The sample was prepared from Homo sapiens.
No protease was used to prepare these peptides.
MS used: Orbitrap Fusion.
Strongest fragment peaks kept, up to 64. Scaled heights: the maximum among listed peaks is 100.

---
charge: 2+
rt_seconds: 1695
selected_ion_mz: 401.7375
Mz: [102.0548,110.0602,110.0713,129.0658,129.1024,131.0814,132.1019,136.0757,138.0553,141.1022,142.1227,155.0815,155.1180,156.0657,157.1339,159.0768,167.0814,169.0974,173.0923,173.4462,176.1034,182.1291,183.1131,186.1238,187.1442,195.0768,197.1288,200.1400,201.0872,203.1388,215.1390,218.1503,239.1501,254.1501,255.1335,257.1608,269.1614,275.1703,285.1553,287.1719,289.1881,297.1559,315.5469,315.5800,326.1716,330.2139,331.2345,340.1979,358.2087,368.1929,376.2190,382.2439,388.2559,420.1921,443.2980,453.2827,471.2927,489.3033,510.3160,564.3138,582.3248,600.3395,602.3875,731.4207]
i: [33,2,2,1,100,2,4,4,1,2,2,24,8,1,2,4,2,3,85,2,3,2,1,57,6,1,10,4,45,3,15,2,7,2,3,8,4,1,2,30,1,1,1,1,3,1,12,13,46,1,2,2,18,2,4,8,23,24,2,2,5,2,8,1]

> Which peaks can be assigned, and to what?
102.0548 (imm E) | 132.1019 (y1) | 173.0923 (a2) | 201.0872 (b2) | 203.1388 (y2) | 257.1608 (GKA internal) | 269.1614 (TGK-H2O internal) | 287.1719 (TGK internal) | 331.2345 (y3) | 358.2087 (TGKA internal) | 388.2559 (y4) | 471.2927 (y5-H2O) | 489.3033 (y5) | 582.3248 (b6-H2O) | 600.3395 (b6) | 602.3875 (y6)

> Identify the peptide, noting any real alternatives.
AEITGKAI
Probability correct: 99%